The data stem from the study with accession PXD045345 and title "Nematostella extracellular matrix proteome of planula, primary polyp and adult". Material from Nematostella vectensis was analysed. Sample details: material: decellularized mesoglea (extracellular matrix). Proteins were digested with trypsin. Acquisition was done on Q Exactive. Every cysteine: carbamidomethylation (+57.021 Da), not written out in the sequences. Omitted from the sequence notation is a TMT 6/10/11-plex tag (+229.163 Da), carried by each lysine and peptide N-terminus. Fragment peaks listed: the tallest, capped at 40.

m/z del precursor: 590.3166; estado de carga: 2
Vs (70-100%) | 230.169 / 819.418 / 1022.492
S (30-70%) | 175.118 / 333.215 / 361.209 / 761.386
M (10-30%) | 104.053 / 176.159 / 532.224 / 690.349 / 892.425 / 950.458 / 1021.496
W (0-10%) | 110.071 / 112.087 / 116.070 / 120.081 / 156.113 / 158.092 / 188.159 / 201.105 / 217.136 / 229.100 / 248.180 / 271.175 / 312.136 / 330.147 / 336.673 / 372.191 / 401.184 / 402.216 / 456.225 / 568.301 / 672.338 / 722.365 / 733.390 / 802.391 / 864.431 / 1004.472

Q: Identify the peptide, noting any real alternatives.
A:
- MPMTAMIR	99%

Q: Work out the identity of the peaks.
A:
intact tag: 230.169
y7: 819.418
y1: 175.118
b1: 361.209
a1: 333.215
b5: 761.386
b6: 892.425
immonium M: 104.053
b4: 690.349
int PMTAM: 532.224
y2-NH3: 271.175
int PMTA: 401.184
y1-NH3: 158.092
b4-H2O: 672.338
int PMT: 330.147
y7-NH3: 802.391
immonium R-NH3: 112.087
a5: 733.390
y6: 722.365
y3-NH3: 402.216
int PM: 229.100
a6: 864.431
int PM-CO: 201.105
int PMT-H2O: 312.136